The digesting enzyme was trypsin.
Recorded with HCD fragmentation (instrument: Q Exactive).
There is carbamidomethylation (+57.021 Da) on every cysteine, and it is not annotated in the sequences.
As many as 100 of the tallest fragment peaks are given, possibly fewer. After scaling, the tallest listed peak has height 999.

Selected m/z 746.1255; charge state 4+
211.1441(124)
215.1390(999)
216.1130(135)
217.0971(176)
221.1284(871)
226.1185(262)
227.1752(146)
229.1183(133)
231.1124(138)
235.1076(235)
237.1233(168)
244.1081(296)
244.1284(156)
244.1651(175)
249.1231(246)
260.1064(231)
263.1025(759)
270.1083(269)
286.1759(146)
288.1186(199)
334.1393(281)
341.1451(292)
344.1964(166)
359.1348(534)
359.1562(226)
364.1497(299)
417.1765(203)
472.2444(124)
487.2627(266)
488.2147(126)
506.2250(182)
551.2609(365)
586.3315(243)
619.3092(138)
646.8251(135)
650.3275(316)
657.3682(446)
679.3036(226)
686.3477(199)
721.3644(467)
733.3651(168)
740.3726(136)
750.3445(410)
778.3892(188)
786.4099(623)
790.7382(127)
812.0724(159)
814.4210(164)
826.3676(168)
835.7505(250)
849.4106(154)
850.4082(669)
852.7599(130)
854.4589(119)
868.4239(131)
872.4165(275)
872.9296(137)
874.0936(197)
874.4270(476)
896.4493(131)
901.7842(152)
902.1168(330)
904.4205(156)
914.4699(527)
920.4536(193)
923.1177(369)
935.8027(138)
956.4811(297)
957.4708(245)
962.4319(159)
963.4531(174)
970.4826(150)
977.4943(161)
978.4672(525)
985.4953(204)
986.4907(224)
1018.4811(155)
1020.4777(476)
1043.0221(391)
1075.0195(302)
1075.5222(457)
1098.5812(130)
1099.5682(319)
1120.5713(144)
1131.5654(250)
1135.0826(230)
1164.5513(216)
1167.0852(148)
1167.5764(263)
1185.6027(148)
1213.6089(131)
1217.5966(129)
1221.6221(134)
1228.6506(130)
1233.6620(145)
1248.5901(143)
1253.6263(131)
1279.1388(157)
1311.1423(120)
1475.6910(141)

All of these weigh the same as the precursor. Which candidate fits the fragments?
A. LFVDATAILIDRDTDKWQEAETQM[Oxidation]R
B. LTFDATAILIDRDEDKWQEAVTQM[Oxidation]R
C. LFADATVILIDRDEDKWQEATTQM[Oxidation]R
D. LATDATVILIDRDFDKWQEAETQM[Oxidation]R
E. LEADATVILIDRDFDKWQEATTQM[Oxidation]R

B fits best. Ion matches (b and y): 1 for A, 20 for B, 2 for C, 3 for D and 1 for E.

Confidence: high
Fragment ions: {"y4": 551.2609, "y5": 650.3275, "y6": 721.3644, "y7": 850.4082, "y8": 978.4672, "y9": 1164.5513, "y10++": 646.8251, "y13++": 826.3676, "y14++": 904.4205, "y16++": 1018.4811, "y17++": 1075.0195, "y18++": 1131.5654, "y19++": 1167.0852, "y19+++": 778.3892, "y20++": 1217.5966, "y20+++": 812.0724, "y21+++": 835.7505, "y22+++": 874.0936, "y23+++": 923.1177, "b2": 215.1390, "y3-NH3++": 217.0971, "y4-CH4SO": 487.2627, "y5-CH4SO": 586.3315, "y6-CH4SO": 657.3682, "y7-CH4SO": 786.4099, "y8-CH4SO": 914.4699, "y10-CH4SO": 1228.6506, "y17-CH4SO++": 1043.0221, "y18-CH4SO++": 1099.5682, "y19-CH4SO++": 1135.0826, "y20-CH4SO++": 1185.6027, "b3-H2O": 344.1964, "ATA-H2O internal": 226.1185, "ATA internal": 244.1284, "DAT-H2O internal": 270.1083, "TAI internal": 286.1759, "DAT internal": 288.1186, "FDA internal": 334.1393, "DATA internal": 359.1562, "TFD internal": 364.1497, "y22+++ 13C": 874.4270, "y17++ 13C": 1075.5222}